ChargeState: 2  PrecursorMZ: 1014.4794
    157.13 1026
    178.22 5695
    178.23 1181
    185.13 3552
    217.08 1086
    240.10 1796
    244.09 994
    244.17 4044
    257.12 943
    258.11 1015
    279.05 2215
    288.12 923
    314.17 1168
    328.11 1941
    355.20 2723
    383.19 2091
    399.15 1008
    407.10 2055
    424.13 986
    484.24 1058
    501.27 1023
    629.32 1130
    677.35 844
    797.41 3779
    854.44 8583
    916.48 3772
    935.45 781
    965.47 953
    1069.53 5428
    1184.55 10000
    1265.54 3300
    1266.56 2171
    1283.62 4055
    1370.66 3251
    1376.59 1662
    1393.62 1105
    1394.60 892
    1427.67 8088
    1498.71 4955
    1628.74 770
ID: LAESEAGSVDSQGPAQQEPK
Probability correct: 99%
Chemical formula: C83H134N24O35; Monoisotopic mass: 2026.9443 Da; Mass error: -0.0 ppm; Share of listed intensity explained: 70%; Source protein: Ras-responsive element-binding protein 1 (Rreb1, Q3UH06); Measured neutral mass: 2026.944 Da; Residues the ladder does not order: L1-A2, S4-E5, S11-Q12, P14-A15, Q17-E18, P19-K20
Ions assigned: a2 157.13; b2 185.13; ES internal 217.08; QE-H2O internal 240.10; y2 244.17; QQ internal 257.12; QE internal 258.11; AES internal 288.12; b3 314.17; y3-H2O 355.20; b4-H2O 383.19; y4-NH3 484.24; y4 501.27; y5 629.32; y7 797.41; y8 854.44; y9-NH3 965.47; y10 1069.53; y11 1184.55; y12 1283.62; y13 1370.66; y14 1427.67; y15 1498.71

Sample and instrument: The sample was sourced from Mus musculus. Recorded for this sample: strain: TSGFP trophoblast stem cell line; material: trophoblast stem cells; genotype: Tbl1x-3xFlag overexpression; treatment: PD0325901; dose: 3 µM; extract: anti-FLAG co-immunoprecipitation of nuclear extract, on-bead digest; method: Orbitrap Fusion Lumos. For digestion, trypsin was used. The data were collected using HCD fragmentation.